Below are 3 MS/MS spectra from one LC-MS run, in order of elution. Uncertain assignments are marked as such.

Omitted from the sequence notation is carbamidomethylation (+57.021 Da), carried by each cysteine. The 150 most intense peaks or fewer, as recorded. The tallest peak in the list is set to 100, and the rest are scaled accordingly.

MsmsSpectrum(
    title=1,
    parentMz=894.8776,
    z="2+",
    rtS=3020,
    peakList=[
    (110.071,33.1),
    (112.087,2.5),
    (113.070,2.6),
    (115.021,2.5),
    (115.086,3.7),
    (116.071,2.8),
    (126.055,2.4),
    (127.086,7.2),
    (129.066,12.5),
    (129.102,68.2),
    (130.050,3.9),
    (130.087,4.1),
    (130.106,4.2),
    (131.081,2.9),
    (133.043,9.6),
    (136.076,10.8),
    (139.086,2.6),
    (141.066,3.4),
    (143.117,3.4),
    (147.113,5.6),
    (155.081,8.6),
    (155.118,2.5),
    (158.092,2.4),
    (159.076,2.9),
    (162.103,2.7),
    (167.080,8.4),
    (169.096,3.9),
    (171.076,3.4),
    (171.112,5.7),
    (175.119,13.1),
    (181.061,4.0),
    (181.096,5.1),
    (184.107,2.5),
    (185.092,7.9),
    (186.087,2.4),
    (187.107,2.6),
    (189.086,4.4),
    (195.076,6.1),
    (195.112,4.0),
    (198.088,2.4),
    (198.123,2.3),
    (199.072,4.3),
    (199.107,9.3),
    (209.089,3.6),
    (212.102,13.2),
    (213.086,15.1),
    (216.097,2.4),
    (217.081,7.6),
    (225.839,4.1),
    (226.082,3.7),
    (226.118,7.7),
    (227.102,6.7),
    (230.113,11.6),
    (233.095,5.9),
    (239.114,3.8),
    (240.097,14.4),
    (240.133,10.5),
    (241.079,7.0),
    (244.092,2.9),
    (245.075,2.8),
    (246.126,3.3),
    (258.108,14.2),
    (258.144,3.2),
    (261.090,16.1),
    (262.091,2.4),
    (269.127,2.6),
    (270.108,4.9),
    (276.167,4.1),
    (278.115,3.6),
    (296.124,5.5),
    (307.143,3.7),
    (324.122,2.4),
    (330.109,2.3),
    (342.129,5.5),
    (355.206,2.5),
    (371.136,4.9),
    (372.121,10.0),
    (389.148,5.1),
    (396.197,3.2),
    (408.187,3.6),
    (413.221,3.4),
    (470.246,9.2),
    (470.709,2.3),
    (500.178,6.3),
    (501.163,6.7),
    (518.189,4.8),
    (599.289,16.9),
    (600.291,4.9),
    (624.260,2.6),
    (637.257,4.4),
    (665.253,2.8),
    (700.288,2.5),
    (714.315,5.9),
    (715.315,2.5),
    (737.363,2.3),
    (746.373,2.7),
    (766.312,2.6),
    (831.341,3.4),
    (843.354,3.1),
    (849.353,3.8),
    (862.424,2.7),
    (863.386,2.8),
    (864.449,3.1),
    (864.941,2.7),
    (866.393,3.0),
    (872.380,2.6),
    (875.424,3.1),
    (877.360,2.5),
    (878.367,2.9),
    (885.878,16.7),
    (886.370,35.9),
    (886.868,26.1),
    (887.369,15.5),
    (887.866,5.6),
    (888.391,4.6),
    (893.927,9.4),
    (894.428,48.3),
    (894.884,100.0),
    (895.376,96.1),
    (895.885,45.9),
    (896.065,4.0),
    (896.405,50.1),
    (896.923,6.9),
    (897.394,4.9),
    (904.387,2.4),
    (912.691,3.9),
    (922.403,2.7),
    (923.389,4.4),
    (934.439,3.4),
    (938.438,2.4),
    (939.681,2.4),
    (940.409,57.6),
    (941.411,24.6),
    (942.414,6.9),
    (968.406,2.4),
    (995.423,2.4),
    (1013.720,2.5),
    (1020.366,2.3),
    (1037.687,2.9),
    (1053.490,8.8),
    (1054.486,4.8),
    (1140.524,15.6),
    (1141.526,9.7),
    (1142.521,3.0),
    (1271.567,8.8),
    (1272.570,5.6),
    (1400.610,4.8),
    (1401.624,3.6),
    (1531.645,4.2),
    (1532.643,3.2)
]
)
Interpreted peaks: 110.07: imm(H), 112.09: imm(R-NH3), 158.09: y1-NH3, 175.12: y1, 199.11: internal PE-CO, 209.09: internal PE-H2O, 217.08: internal ED-CO, 227.10: internal PE, 230.11: a2, 233.10: internal EM-CO, 239.11: internal HT, 240.10: b2-H2O, 241.08: b2-NH3, 245.08: internal ED, 258.11: b2, 261.09: internal EM, 262.09: internal EM isotope, 276.17: y2, 342.13: internal PED, 371.14: b3-H2O, 372.12: b3-NH3, 389.15: b3, 396.20: y3-NH3, 413.22: y3, 470.25: y4, 470.71: y8++, 500.18: b4-H2O, 501.16: b4-NH3, 518.19: b4, 599.29: y5, 600.29: y5 isotope, 665.25: internal PEDEGH, 714.32: y6, 715.32: y6 isotope, 831.34: b7-H2O, 843.35: y7, 849.35: b7, 885.88: prec-H2O++, 886.37: prec-NH3++, 886.87: prec-NH3++ isotope, 887.37: prec-NH3++ 2nd isotope, 887.87: prec-NH3++ 3rd isotope, 894.88: prec++, 922.40: y8-H2O, 923.39: y8-NH3, 940.41: y8, 941.41: y8 isotope, 942.41: y8 2nd isotope, 1053.49: y9, 1054.49: y9 isotope, 1140.52: y10, 1141.53: y10 isotope, 1142.52: y10 2nd isotope, 1271.57: y11, 1272.57: y11 isotope, 1400.61: y12, 1401.62: y12 isotope, 1531.65: y13, 1532.64: y13 isotope
Peptide candidates:
#1 QEMEMSLPEDEGHTR [99%]

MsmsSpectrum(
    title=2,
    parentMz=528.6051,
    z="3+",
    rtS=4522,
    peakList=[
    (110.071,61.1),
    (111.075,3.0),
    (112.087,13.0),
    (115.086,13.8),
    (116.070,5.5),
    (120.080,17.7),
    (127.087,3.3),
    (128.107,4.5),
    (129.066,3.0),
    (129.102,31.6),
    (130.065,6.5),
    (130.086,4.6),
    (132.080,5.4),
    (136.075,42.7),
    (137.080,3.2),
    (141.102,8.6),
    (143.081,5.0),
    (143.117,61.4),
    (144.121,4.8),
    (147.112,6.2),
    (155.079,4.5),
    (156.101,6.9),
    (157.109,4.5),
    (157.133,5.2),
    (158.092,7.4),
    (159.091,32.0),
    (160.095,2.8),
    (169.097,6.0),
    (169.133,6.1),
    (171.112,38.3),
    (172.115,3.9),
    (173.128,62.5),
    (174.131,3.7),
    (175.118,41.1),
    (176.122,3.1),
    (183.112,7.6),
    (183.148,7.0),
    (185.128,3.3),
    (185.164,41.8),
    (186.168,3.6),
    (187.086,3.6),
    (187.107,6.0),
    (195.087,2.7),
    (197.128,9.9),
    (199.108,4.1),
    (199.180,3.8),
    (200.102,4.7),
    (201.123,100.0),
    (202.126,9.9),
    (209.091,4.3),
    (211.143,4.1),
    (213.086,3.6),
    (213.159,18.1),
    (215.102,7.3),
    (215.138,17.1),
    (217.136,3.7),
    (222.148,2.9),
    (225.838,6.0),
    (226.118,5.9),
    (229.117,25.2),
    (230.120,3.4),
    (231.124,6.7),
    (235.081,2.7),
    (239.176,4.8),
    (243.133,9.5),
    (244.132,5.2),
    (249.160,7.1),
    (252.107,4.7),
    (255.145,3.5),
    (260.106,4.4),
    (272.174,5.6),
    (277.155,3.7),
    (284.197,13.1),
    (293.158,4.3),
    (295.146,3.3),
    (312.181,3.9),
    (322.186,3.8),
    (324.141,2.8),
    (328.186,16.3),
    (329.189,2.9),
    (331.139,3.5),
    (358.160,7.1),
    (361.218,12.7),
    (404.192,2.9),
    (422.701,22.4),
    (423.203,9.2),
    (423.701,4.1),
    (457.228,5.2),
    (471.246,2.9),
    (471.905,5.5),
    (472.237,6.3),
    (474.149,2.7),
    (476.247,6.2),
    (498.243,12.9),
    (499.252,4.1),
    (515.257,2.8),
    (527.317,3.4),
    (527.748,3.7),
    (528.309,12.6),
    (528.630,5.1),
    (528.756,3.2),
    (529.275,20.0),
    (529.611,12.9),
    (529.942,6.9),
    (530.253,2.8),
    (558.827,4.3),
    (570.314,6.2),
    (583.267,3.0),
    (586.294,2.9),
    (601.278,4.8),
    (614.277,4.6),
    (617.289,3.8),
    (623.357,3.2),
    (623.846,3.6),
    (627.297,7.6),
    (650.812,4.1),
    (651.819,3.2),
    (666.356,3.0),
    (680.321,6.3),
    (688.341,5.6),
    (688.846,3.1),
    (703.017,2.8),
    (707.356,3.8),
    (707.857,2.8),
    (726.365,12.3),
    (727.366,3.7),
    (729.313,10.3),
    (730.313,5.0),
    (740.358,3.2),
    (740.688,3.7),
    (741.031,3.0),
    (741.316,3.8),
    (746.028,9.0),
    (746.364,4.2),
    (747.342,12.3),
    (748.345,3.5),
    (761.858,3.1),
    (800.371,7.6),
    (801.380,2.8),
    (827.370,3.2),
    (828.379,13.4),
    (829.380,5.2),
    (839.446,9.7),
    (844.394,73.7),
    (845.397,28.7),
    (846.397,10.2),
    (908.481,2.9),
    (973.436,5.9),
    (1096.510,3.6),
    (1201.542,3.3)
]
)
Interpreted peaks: 112.09: imm(R-NH3), 143.12: a2, 144.12: a2 isotope, 157.11: y1-H2O, 158.09: y1-NH3, 171.11: b2, 172.12: b2 isotope, 175.12: y1, 176.12: y1 isotope, 284.20: b3, 328.19: internal LVD, 329.19: internal LVD isotope, 358.16: internal DLE, 361.22: y3, 422.70: y8++, 423.20: y8++ isotope, 423.70: y8++ 2nd isotope, 457.23: internal VDLE, 471.91: y13+++, 472.24: y13+++ isotope, 476.25: y4, 601.28: y11++, 650.81: y12++, 707.36: y13++, 707.86: y13++ isotope, 747.34: y7, 748.35: y7 isotope, 827.37: y8-NH3, 844.39: y8, 845.40: y8 isotope, 846.40: y8 2nd isotope, 973.44: y9, 1201.54: y11
Peptide candidates:
#1 AVLVDLEPGT(-h2o)MDSVR [75%]
#2 AVLVDLEPGTMD(-h2o)SVR [5%]
#3 something unlisted [20%]

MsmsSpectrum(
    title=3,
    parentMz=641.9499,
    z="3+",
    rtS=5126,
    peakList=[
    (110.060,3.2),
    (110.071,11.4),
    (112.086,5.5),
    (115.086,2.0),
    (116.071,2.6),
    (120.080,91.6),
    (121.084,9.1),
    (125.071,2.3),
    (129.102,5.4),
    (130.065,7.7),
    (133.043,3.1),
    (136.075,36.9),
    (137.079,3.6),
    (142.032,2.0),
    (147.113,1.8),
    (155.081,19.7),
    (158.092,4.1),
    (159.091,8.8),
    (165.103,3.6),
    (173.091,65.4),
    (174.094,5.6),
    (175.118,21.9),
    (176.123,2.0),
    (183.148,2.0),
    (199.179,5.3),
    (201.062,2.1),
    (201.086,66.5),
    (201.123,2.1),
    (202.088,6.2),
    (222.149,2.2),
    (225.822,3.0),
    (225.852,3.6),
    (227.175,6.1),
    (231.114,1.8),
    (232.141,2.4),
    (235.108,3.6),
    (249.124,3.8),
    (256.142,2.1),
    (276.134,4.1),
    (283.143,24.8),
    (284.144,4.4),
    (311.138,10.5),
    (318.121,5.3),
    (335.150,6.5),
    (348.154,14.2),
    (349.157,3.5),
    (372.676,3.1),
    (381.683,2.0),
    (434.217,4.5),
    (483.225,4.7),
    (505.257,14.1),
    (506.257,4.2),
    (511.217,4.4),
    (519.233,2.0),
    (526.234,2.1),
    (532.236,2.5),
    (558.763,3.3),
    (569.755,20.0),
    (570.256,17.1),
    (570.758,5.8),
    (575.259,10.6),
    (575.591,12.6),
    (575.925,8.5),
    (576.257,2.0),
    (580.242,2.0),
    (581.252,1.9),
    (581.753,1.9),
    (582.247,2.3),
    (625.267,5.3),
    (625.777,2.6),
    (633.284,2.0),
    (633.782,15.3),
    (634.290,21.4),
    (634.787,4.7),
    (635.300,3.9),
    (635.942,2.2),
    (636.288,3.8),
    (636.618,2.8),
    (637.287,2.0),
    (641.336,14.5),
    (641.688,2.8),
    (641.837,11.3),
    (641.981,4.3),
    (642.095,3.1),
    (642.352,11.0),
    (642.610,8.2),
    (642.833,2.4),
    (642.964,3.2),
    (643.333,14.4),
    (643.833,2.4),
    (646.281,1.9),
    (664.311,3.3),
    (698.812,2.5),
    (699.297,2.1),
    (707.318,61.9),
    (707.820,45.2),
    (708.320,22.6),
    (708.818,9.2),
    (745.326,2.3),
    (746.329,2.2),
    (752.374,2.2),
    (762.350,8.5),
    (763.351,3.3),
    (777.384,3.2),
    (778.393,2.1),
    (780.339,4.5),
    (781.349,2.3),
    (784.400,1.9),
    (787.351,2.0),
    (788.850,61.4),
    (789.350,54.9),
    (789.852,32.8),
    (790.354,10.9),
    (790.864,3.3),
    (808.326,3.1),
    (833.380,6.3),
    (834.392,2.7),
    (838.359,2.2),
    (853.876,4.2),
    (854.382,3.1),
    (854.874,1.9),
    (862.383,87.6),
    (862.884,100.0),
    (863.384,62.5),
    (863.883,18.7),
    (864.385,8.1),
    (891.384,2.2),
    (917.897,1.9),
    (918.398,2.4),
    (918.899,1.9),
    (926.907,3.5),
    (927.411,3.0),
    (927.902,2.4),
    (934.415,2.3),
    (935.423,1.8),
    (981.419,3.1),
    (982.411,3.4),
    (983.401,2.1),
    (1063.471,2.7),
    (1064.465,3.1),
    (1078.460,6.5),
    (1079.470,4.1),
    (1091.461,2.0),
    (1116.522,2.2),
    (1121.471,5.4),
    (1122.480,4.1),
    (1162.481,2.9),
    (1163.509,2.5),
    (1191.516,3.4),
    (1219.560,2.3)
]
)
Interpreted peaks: none made
Peptide candidates: not identified

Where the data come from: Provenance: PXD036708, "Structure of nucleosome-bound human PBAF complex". Sampled organism(s): Homo sapiens. Recorded for this sample: strain: Expi293F; material: purified recombinant PBAF complex bound to acetylated nucleosome; treatment: DSS cross-linking with ADP-BeF3. Proteins were cut into peptides with trypsin. For these measurements the instrument was Q Exactive and fragmentation was done by HCD.